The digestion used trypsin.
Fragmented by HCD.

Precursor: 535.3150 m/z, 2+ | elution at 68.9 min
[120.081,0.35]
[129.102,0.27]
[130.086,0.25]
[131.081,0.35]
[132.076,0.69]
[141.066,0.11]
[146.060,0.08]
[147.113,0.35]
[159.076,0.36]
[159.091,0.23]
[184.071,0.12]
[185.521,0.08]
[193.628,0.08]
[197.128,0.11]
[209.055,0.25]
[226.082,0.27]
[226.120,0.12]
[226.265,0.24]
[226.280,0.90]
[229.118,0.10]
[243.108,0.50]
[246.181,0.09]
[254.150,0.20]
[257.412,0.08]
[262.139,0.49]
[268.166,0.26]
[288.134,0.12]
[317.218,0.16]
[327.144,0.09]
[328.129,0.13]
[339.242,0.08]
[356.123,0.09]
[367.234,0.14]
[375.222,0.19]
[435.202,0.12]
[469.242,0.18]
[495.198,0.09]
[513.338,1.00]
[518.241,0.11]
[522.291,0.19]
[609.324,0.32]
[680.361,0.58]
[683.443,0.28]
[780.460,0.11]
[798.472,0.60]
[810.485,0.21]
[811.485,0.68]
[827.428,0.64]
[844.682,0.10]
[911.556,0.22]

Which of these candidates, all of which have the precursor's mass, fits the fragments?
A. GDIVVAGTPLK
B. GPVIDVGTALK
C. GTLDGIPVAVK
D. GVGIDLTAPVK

It's C: GTLDGIPVAVK. In terms of matched b and y ions, the counts are 1 for A, 3 for B, 8 for C and 2 for D.

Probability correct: 0.99
Annotated peaks:
513.34  y5
798.47  y8
159.08  b2
131.08  a2
147.11  y1
683.44  y7
129.10  y1-H2O
268.17  internal GIP
130.09  y1-NH3
911.56  y9
254.15  b3-H2O
317.22  y3
367.23  internal GIPV
780.46  y8-H2O
141.07  b2-H2O
246.18  y2